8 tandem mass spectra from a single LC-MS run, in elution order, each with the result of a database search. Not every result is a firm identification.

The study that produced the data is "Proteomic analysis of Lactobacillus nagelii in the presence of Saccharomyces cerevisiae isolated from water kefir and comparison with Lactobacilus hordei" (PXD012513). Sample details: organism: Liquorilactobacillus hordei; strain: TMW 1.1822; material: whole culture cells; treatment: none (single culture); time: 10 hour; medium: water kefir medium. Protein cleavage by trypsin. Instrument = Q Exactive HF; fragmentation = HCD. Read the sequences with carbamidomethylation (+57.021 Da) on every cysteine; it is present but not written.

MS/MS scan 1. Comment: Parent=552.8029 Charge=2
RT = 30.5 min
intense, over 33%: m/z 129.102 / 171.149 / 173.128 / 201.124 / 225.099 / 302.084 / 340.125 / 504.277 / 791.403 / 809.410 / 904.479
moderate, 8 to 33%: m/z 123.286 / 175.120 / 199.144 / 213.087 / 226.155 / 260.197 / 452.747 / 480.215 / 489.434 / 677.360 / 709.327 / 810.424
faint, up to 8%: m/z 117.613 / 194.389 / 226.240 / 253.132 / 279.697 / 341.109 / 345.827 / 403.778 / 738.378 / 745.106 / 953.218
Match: SIINTSEGKR, favoured, 80%
Measured neutral mass: 1103.591 Da
What each peak is: 173.13: a2, 175.12: y1, 201.12: b2, 452.75: y8++, 677.36: y6, 791.40: y7, 904.48: y8

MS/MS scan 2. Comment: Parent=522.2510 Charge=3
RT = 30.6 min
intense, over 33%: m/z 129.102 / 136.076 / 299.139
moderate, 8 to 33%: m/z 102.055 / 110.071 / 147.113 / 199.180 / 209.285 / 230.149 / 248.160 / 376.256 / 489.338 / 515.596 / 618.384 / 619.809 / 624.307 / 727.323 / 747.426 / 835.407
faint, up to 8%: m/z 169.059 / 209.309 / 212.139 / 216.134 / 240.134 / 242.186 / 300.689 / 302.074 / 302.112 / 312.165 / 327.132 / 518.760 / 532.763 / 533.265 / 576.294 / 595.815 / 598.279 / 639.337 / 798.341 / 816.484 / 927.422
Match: unknown
Measured neutral mass: 1563.731 Da

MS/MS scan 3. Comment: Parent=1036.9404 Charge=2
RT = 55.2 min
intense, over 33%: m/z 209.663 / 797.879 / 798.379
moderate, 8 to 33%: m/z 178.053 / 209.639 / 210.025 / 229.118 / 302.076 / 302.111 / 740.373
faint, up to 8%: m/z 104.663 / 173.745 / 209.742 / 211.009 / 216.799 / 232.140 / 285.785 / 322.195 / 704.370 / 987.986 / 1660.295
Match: not identified
Measured neutral mass: 2071.866 Da

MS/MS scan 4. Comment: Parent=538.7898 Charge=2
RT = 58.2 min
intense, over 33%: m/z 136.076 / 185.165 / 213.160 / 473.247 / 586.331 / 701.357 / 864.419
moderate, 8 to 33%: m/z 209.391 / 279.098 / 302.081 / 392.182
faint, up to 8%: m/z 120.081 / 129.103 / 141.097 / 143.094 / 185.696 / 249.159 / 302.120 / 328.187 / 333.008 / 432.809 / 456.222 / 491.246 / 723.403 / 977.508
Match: unassigned
Measured neutral mass: 1075.565 Da

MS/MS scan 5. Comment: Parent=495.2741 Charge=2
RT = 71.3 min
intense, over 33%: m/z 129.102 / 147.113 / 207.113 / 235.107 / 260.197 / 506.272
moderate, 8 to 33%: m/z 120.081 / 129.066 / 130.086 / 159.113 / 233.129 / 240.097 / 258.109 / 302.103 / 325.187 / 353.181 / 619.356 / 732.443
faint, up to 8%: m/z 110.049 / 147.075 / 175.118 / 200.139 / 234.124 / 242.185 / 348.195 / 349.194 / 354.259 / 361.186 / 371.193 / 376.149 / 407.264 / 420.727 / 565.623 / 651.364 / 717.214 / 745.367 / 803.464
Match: EQIIPFSR, favoured, 75%
Measured neutral mass: 988.534 Da
What each peak is: 120.08: Imm-F, 175.12: y1, 240.10: b2-H2O, 258.11: b2, 353.18: b3-H2O, 371.19: b3, 506.27: y4, 619.36: y5, 732.44: y6

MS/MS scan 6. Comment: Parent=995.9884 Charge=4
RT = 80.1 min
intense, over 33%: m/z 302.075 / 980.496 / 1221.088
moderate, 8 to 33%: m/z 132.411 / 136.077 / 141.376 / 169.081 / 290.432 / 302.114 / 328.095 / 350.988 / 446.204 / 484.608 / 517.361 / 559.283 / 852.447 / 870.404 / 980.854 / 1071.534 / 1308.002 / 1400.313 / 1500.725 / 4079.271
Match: none found
Measured neutral mass: 3979.924 Da

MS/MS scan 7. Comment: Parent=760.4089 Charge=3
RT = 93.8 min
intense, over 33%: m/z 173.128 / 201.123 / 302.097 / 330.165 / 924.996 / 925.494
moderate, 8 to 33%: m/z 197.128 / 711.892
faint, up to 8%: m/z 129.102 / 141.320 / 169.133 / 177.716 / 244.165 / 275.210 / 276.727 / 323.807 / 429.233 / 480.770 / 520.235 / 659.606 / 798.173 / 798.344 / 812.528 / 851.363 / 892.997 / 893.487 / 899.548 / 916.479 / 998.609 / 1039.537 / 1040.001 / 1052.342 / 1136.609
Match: unknown
Measured neutral mass: 2278.205 Da

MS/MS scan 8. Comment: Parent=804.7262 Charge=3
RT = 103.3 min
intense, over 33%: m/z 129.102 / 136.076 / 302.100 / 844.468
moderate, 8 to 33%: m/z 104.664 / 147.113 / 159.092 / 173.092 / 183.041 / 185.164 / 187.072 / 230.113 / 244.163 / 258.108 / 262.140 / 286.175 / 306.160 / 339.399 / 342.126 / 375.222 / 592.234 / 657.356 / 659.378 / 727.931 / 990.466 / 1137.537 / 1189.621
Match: QETSYDELEKMTLNAGNILDK, probable, 90%
Mass error: +1.7 ppm | Cleavages seen: 7 of 20 | From protein: Serine--tRNA ligase (serS, A0A3Q8CB08) | Residues: 291-311 | Measured neutral mass: 2411.157 Da | Residues the ladder does not order: Q1-E2, T3-K10, M11-L13, N14-A15, G16-I18
What each peak is: 129.10: y1-H2O, 136.08: Imm-Y, 147.11: y1, 230.11: a2, 258.11: b2, 262.14: y2, 342.13: b3-NH3, 375.22: y3, 592.23: b5-NH3, 659.38: y6, 844.47: y8, 1189.62: y11